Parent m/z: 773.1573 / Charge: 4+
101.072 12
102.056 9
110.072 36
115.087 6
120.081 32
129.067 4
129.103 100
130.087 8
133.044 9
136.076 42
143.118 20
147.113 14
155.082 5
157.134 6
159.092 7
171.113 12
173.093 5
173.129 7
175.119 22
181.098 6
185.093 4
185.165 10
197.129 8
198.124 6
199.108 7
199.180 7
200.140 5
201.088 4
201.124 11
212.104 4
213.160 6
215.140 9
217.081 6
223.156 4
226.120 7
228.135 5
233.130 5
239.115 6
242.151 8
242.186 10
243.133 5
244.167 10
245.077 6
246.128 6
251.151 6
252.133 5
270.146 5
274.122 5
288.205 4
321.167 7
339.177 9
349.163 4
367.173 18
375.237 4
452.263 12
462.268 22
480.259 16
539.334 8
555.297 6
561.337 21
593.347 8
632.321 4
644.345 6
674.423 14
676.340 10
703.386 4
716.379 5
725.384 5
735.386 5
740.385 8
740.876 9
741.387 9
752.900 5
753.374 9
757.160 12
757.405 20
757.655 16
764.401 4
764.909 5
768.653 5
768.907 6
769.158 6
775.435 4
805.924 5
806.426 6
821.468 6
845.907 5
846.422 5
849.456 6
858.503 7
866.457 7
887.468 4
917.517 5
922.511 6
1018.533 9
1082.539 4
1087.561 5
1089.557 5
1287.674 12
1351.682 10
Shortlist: {"AGTHILC(cam)IKDM(ox)AGLLKPTAC(cam)TM(ox)LVSSLR": "high, 99%"}
Chemical formula: C131H229N37O40S4 | Calculated monoisotopic mass: 3088.5905 Da | Mass error: +3.1 ppm | Share of listed intensity explained: 45% | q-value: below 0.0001 | From protein: Pyruvate carboxylase, mitochondrial (PC, P11498) | Position in protein: 733-760 | Measured neutral mass: 3088.600 Da
Peak identities: 101.07: a2, 110.07: immonium H, 129.07: b2, 133.04: immonium C(cam), 175.12: y1, 212.10: b3-18, 242.15: internal AGL, 252.13: internal PTA-18, 270.15: internal PTA, 288.21: y2, 339.18: a4, 349.16: b4-18, 367.17: b4, 375.24: y3, 452.26: a5, 462.27: y4, 480.26: b5, 555.30: b10(2+), 561.34: y5, 593.35: b6, 644.35: y12-64(2+), 674.42: y6, 676.34: y12(2+), 725.38: a7, 740.39: y13(2+), 740.88: b14-17(2+), 753.37: b7, 757.16: precursor-64(4+), 757.41: precursor-64(4+)+i, 757.66: precursor-64(4+)+2i, 768.65: precursor-18(4+), 768.91: precursor-17(4+), 769.16: precursor-17(4+)+i, 805.92: b15(2+), 806.43: b15(2+)+i, 821.47: y7, 858.50: y8-64, 866.46: b8, 917.52: y17(2+), 922.51: y8, 1018.53: y9-64, 1082.54: y9, 1287.67: y12-64, 1351.68: y12

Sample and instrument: Recorded for this sample: organism: Homo sapiens; hepatitis C virus; strain: Huh7.5; material: cell lysate streptavidin pull-down; extract: biotinylated proteins, streptavidin enrichment, in-gel trypsin digest. Protease used: trypsin. Spectra were recorded on Q Exactive using HCD fragmentation.